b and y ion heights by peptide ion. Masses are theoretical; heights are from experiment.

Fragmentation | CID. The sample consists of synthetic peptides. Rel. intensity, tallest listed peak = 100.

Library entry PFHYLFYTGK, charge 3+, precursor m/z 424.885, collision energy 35
mz 147.113 intensity 2.00 ion y1 | mz 191.597 intensity 1.00 ion b3(2+) | mz 204.134 intensity 4.00 ion y2 | mz 234.626 intensity 5.00 ion y4(2+) | mz 273.129 intensity 10.00 ion b4(2+) | mz 305.182 intensity 17.00 ion y3
mz 308.160 intensity 12.00 ion y5(2+) | mz 329.671 intensity 43.99 ion b5(2+) | mz 364.703 intensity 4.00 ion y6(2+) | mz 382.187 intensity 25.00 ion b3 | mz 403.205 intensity 15.00 ion b6(2+) | mz 446.234 intensity 8.00 ion y7(2+)
mz 468.245 intensity 45.00 ion y4 | mz 484.737 intensity 3.00 ion b7(2+) | mz 514.764 intensity 3.00 ion y8(2+) | mz 545.251 intensity 32.01 ion b4 | mz 563.771 intensity 2.00 ion b9(2+) | mz 588.298 intensity 9.00 ion y9(2+)
mz 615.314 intensity 100.00 ion y5 | mz 658.335 intensity 18.01 ion b5 | mz 728.398 intensity 9.00 ion y6 | mz 805.403 intensity 6.00 ion b6 | mz 891.461 intensity 2.00 ion y7 | mz 968.466 intensity 1.00 ion b7

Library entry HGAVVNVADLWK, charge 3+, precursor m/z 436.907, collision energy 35
mz 147.113 intensity 2.00 ion y1 | mz 232.634 intensity 6.00 ion b5(2+) | mz 266.125 intensity 1.00 ion b3 | mz 281.155 intensity 1.00 ion y4(2+) | mz 289.656 intensity 15.00 ion b6(2+) | mz 316.674 intensity 16.00 ion y5(2+)
mz 333.192 intensity 4.00 ion y2 | mz 339.190 intensity 89.99 ion b7(2+) | mz 365.193 intensity 25.00 ion b4 | mz 366.208 intensity 37.99 ion y6(2+) | mz 374.709 intensity 33.01 ion b8(2+) | mz 423.229 intensity 32.01 ion y7(2+)
mz 446.276 intensity 7.00 ion y3 | mz 464.262 intensity 25.00 ion b5 | mz 472.764 intensity 3.00 ion y8(2+) | mz 488.764 intensity 11.00 ion b10(2+) | mz 561.303 intensity 50.98 ion y4 | mz 578.305 intensity 66.99 ion b6
mz 581.804 intensity 6.00 ion b11(2+) | mz 632.340 intensity 100.00 ion y5 | mz 677.373 intensity 8.00 ion b7 | mz 731.409 intensity 15.00 ion y6 | mz 845.452 intensity 5.00 ion y7 | mz 863.437 intensity 2.00 ion b9

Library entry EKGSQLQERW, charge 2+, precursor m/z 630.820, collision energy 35
mz 205.097 intensity 6.00 ion y1 | mz 258.145 intensity 7.00 ion b2 | mz 315.166 intensity 37.99 ion b3 | mz 322.174 intensity 2.00 ion b6(2+) | mz 361.198 intensity 26.00 ion y2 | mz 366.195 intensity 7.00 ion y5(2+)
mz 386.203 intensity 4.00 ion b7(2+) | mz 402.198 intensity 5.00 ion b4 | mz 430.225 intensity 5.00 ion y6(2+) | mz 450.725 intensity 4.00 ion b8(2+) | mz 473.741 intensity 13.00 ion y7(2+) | mz 490.241 intensity 36.01 ion y3
mz 502.251 intensity 12.00 ion y8(2+) | mz 528.775 intensity 91.99 ion b9(2+) | mz 530.257 intensity 10.00 ion b5 | mz 566.299 intensity 54.00 ion y9(2+) | mz 618.299 intensity 48.00 ion y4 | mz 643.341 intensity 3.00 ion b6
mz 731.383 intensity 47.00 ion y5 | mz 771.400 intensity 6.00 ion b7 | mz 859.442 intensity 18.99 ion y6 | mz 900.442 intensity 8.00 ion b8 | mz 946.474 intensity 17.00 ion y7 | mz 1003.496 intensity 100.00 ion y8
mz 1056.543 intensity 10.00 ion b9

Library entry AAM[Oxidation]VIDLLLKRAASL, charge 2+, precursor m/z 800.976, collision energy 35
mz 290.171 intensity 10.00 ion y3 | mz 389.185 intensity 20.00 ion b4 | mz 502.269 intensity 20.00 ion b5 | mz 517.309 intensity 60.01 ion y5 | mz 606.887 intensity 10.00 ion y11(2+) | mz 617.296 intensity 20.00 ion b6
mz 620.876 intensity 10.00 ion b11(2+) | mz 645.404 intensity 60.01 ion y6 | mz 656.422 intensity 10.00 ion y12(2+) | mz 691.913 intensity 30.00 ion b13(2+) | mz 730.380 intensity 39.99 ion b7 | mz 735.429 intensity 30.00 ion b14(2+)
mz 758.488 intensity 60.01 ion y7 | mz 843.464 intensity 30.00 ion b8 | mz 871.572 intensity 50.00 ion y8 | mz 956.549 intensity 20.00 ion b9 | mz 984.656 intensity 100.00 ion y9 | mz 1099.683 intensity 70.02 ion y10
mz 1212.767 intensity 39.99 ion y11 | mz 1311.836 intensity 10.00 ion y12

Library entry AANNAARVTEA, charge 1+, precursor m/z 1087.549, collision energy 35
mz 371.167 intensity 2.00 ion b4 | mz 442.204 intensity 4.00 ion b5 | mz 513.242 intensity 3.00 ion b6 | mz 575.315 intensity 7.00 ion y5 | mz 646.352 intensity 6.00 ion y6 | mz 669.343 intensity 25.00 ion b7
mz 717.389 intensity 12.00 ion y7 | mz 768.411 intensity 5.00 ion b8 | mz 831.432 intensity 10.00 ion y8 | mz 869.459 intensity 12.00 ion b9 | mz 945.475 intensity 5.00 ion y9 | mz 998.501 intensity 100.00 ion b10
mz 1016.512 intensity 91.02 ion y10

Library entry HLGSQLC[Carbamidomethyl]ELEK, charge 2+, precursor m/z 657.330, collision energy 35
mz 251.150 intensity 28.00 ion b2 | mz 276.155 intensity 2.00 ion y2 | mz 308.172 intensity 1.00 ion b3 | mz 389.239 intensity 4.00 ion y3 | mz 518.282 intensity 2.00 ion y4 | mz 519.755 intensity 2.00 ion b9(2+)
mz 523.262 intensity 2.00 ion b5 | mz 588.800 intensity 8.00 ion y10(2+) | mz 636.346 intensity 7.00 ion b6 | mz 678.313 intensity 9.00 ion y5 | mz 791.397 intensity 6.00 ion y6 | mz 796.377 intensity 3.00 ion b7
mz 919.455 intensity 4.00 ion y7 | mz 925.420 intensity 9.00 ion b8 | mz 1006.487 intensity 8.00 ion y8 | mz 1038.504 intensity 10.00 ion b9 | mz 1063.509 intensity 100.00 ion y9 | mz 1167.546 intensity 12.00 ion b10
mz 1176.593 intensity 15.00 ion y10

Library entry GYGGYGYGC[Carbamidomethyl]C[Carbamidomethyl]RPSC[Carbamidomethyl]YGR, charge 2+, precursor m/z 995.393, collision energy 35
mz 335.135 intensity 4.39 ion b4 | mz 395.204 intensity 3.30 ion y3 | mz 498.198 intensity 5.49 ion b5 | mz 555.234 intensity 6.59 ion y4 | mz 608.244 intensity 5.49 ion y9(2+) | mz 626.237 intensity 3.30 ion b11(2+)
mz 636.755 intensity 4.39 ion y10(2+) | mz 642.266 intensity 6.59 ion y5 | mz 718.283 intensity 8.79 ion b7 | mz 739.319 intensity 100.00 ion y6 | mz 746.798 intensity 9.89 ion y12(2+) | mz 775.305 intensity 4.39 ion b8
mz 798.295 intensity 4.39 ion b14(2+) | mz 828.329 intensity 5.49 ion y13(2+) | mz 856.840 intensity 7.69 ion y14(2+) | mz 879.827 intensity 6.59 ion b15(2+) | mz 885.351 intensity 19.78 ion y15(2+) | mz 895.420 intensity 14.28 ion y7
mz 935.335 intensity 10.99 ion b9 | mz 966.882 intensity 21.97 ion y16(2+) | mz 1055.451 intensity 4.39 ion y8 | mz 1251.467 intensity 60.45 ion b11 | mz 1272.503 intensity 3.30 ion y10 | mz 1348.520 intensity 3.30 ion b12
mz 1435.552 intensity 3.30 ion b13 | mz 1492.588 intensity 2.20 ion y12 | mz 1595.582 intensity 8.79 ion b14 | mz 1712.673 intensity 1.10 ion y14 | mz 1758.646 intensity 4.39 ion b15 | mz 1815.667 intensity 17.58 ion b16

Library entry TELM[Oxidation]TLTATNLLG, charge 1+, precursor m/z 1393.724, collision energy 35
mz 689.383 intensity 2.00 ion y7 | mz 705.349 intensity 3.00 ion b6 | mz 802.467 intensity 2.00 ion y8 | mz 806.396 intensity 2.00 ion b7 | mz 877.434 intensity 5.00 ion b8 | mz 903.515 intensity 1.00 ion y9
mz 978.481 intensity 5.00 ion b9 | mz 1092.524 intensity 8.00 ion b10 | mz 1163.634 intensity 3.00 ion y11 | mz 1205.608 intensity 100.00 ion b11 | mz 1318.692 intensity 64.99 ion b12

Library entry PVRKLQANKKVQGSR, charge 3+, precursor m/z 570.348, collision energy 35
mz 175.119 intensity 2.00 ion y1 | mz 197.128 intensity 4.00 ion b2 | mz 494.288 intensity 1.00 ion y9(2+) | mz 518.325 intensity 2.00 ion b9(2+) | mz 546.299 intensity 7.00 ion y5 | mz 558.318 intensity 6.00 ion y10(2+)
mz 678.907 intensity 2.00 ion y12(2+) | mz 756.958 intensity 100.00 ion y13(2+) | mz 767.962 intensity 12.00 ion b14(2+) | mz 806.492 intensity 13.00 ion y14(2+)

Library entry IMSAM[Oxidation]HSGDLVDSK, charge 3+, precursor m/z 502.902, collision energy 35
mz 234.145 intensity 6.00 ion y2 | mz 245.132 intensity 7.00 ion b2 | mz 552.753 intensity 1.00 ion y10(2+) | mz 588.272 intensity 2.00 ion y11(2+) | mz 631.788 intensity 100.00 ion y12(2+) | mz 637.281 intensity 7.00 ion b12(2+)
mz 697.308 intensity 13.00 ion y13(2+)

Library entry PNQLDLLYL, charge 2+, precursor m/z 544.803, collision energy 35
mz 295.165 intensity 50.52 ion y2 | mz 340.162 intensity 2.15 ion b3 | mz 408.249 intensity 73.12 ion y3 | mz 453.246 intensity 10.75 ion b4 | mz 521.333 intensity 56.96 ion y4 | mz 568.273 intensity 55.91 ion b5
mz 636.360 intensity 8.60 ion y5 | mz 681.357 intensity 100.00 ion b6 | mz 749.444 intensity 2.15 ion y6 | mz 794.441 intensity 90.29 ion b7 | mz 957.504 intensity 47.30 ion b8

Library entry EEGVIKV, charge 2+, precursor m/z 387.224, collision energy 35
mz 118.086 intensity 3.00 ion y1 | mz 229.670 intensity 2.00 ion y4(2+) | mz 246.181 intensity 56.98 ion y2 | mz 259.092 intensity 3.00 ion b2 | mz 328.684 intensity 2.00 ion b6(2+) | mz 359.265 intensity 100.00 ion y3
mz 415.182 intensity 1.00 ion b4 | mz 458.334 intensity 2.00 ion y4 | mz 515.355 intensity 14.00 ion y5 | mz 528.266 intensity 2.00 ion b5 | mz 656.361 intensity 3.00 ion b6